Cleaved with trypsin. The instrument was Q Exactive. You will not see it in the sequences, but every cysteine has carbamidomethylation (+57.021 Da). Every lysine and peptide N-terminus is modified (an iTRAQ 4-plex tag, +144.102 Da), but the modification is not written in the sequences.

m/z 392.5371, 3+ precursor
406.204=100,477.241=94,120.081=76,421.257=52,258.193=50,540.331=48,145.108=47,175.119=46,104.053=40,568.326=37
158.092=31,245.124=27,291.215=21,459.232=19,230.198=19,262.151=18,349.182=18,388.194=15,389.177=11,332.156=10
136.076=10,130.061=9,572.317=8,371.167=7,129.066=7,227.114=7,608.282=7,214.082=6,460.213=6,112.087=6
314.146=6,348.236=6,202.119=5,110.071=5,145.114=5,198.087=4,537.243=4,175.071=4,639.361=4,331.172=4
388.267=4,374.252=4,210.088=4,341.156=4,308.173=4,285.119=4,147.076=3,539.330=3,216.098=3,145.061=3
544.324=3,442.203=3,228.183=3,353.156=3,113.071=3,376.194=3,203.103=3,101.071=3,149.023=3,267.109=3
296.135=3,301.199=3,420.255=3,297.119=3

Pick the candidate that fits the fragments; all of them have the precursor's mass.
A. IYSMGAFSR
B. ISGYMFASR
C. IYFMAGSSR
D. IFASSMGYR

Select C (IYFMAGSSR).

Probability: 99%
Fragment annotation:
ion	m/z
int. AG-CO	101.071
imm. M	104.053
imm. R-NH3	112.087
imm. F	120.081
int. AG	129.066
imm. Y	136.076
int. GS	145.061
tag ion	145.108
int. SS-CO	147.076
y1-NH3	158.092
int. SS	175.071
y1	175.119
int. AGS-H2O	198.087
int. AGS	216.098
a1	230.198
y2-NH3	245.124
b1	258.193
y2	262.151
y6-NH3 2+	296.135
y3-H2O	331.172
y3-NH3	332.156
y3	349.182
y4-H2O	388.194
y4-NH3	389.177
y4	406.204
b2	421.257
y5-H2O	459.232
y5-NH3	460.213
y5	477.241
a3	540.331
b3	568.326
y6	608.282